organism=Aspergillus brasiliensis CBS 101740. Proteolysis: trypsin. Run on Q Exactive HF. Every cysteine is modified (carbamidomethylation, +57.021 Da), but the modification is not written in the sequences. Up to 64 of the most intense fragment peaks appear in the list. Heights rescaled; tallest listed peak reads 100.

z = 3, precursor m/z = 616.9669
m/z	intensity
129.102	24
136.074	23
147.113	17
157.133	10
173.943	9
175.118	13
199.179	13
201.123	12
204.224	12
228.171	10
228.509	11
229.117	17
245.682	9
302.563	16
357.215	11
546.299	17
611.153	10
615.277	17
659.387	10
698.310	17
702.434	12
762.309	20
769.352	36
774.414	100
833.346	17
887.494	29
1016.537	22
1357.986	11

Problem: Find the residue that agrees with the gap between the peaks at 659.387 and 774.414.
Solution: Difference 115.027, in line with aspartate (D) (residue mass 115.027).

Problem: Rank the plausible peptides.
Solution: LREFIDLEAM[+15.9949]FM[+15.9949]SSK [near certain]

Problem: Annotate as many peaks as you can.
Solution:
y1	147.113
y5	615.277
y6	762.309
y7	833.346
b4	546.299
b5	659.387
b6	774.414
b7	887.494
b8	1016.537
y1-H2O	129.102
y6-CH4SO	698.310
y7-CH4SO	769.352
int ID-CO	201.123
int ID	229.117

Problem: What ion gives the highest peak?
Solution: m/z 774.414 corresponds to b6, i.e. the first 6 residues (LREFID), charge 1+.

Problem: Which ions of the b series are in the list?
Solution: b4, b5, b6, b7 and b8.

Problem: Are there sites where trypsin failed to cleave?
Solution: Count: 1. Location: after R2.